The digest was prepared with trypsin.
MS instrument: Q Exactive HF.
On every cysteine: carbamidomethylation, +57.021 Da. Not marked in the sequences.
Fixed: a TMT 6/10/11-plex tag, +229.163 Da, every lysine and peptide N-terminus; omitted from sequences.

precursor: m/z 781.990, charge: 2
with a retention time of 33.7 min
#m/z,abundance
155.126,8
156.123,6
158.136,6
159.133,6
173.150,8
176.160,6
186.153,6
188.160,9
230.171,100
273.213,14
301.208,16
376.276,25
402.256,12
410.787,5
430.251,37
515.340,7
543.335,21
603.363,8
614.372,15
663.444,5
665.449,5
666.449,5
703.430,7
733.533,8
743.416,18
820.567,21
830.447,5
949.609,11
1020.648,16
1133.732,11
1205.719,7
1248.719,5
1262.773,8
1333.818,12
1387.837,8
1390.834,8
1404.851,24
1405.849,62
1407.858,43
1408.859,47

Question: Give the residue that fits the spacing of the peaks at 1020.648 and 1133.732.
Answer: The residue matching the gap of 113.084 is leucine or isoleucine (L/I), residue mass 113.084.

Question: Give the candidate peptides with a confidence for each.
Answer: AEIASKEK - probable, 85%; alternatively AEIASEKK - unlikely, 15%
Two adjacent residues could be the other way round.

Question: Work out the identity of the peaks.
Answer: y1 +K = 376.28, y4 +SKE = 949.61, y5 +A = 1020.65, y6 +I = 1133.73, y7 +E = 1262.77, b1 +A = 301.21, b2 +E = 430.25, b3 +I = 543.34, b4 +A = 614.37, a1 = 273.21, a2 = 402.26, a3 = 515.34, tag ion = 230.17

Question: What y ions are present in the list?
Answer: y1, y4, y5, y6 and y7.

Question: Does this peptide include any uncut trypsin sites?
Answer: Total missed: 1 (after K6).

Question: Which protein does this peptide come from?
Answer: Protein Red (Ik, Q9Z1M8), residues 176 to 183.

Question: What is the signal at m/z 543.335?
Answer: That peak, m/z 543.335, is b3: the first 3 residues (AEI), charge 1+.